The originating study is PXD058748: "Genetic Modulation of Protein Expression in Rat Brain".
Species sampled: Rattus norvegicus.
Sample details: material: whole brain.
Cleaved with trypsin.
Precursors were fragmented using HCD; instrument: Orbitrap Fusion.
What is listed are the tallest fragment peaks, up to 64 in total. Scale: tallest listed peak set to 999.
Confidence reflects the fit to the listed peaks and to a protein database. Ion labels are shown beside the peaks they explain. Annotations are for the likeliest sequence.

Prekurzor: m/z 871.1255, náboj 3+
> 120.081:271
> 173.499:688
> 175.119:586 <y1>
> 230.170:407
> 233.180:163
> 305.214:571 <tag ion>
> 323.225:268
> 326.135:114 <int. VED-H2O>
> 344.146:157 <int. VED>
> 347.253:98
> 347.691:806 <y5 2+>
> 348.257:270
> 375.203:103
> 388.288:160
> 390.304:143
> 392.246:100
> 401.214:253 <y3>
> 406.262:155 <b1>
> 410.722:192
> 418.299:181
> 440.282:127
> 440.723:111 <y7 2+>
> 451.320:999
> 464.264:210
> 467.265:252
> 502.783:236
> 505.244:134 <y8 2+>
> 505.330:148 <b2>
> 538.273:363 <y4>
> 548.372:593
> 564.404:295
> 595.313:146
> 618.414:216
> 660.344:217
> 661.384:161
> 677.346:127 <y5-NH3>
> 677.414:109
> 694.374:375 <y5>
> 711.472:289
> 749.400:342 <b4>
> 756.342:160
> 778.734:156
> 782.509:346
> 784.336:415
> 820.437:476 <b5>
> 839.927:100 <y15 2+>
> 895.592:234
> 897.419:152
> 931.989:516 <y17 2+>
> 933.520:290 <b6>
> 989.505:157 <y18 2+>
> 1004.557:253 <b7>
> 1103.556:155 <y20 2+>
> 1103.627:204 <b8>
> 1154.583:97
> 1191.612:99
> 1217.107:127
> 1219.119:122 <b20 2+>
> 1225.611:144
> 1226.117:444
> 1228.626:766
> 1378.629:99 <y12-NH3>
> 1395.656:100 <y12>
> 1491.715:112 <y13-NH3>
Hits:
  [TMTpro]-TVEDAIAVLSVAEEADRHPER - 0.99
Modifications: a TMTpro tag on the N-terminus | Precursor mass error: -1.0 ppm | Intensity explained: 40% | Bond coverage: 15 of 20 | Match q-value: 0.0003 | Protein: Uncharacterized protein RGD1310931_predicted (Ccdc124, A6K9Y9) | Residues: 141-161 | Protein's organism: Rattus norvegicus | Observed mass: 2610.355 Da